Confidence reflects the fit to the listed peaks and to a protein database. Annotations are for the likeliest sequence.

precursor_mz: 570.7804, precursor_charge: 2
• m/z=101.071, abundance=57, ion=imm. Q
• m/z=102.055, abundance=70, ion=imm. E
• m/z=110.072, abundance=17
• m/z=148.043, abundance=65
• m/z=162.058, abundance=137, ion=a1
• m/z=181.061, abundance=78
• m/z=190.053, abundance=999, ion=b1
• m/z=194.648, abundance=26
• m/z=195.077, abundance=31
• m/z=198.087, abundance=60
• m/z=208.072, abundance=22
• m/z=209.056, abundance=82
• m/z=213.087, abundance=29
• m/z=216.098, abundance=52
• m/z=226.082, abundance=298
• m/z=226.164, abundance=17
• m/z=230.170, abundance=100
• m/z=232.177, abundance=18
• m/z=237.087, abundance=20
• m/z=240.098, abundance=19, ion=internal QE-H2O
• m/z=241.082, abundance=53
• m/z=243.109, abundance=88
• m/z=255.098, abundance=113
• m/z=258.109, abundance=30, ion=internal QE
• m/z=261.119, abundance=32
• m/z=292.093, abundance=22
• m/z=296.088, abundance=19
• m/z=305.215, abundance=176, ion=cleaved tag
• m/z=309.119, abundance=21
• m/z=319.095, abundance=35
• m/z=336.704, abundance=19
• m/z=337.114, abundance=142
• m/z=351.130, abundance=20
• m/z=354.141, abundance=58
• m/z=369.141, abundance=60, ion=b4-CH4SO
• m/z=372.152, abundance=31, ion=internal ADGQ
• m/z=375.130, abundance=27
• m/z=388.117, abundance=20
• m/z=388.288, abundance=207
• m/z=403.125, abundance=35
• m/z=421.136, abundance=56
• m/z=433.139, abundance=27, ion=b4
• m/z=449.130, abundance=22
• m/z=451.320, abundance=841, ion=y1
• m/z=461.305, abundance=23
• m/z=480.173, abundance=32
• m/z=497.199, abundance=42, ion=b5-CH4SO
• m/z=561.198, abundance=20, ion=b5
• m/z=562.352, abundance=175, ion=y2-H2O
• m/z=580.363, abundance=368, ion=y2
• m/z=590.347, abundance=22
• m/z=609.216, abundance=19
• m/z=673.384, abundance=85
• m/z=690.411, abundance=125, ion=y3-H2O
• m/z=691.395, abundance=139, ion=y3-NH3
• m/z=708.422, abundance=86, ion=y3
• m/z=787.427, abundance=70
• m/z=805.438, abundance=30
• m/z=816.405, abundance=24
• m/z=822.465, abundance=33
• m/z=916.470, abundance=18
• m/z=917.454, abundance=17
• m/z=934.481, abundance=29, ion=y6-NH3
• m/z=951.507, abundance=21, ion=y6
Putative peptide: [+42.0106]-M[+15.9949]ADGQEK[+304.2071], medium, 75%
Observed mass: 1139.546 Da

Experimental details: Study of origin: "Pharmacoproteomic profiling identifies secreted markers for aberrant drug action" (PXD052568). The origin of the sample is Homo sapiens. Secretome or cell samples prepared by SP3 with trypsin/LysC digestion, TMT or TMTpro labelling, and high-pH reversed-phase fractionation. Nano-LC C18 (50 cm) separation, data-dependent HCD on Q Exactive or Orbitrap Fusion Lumos. Conditions of this sample: strain: HepaRG. Proteins were digested with trypsin.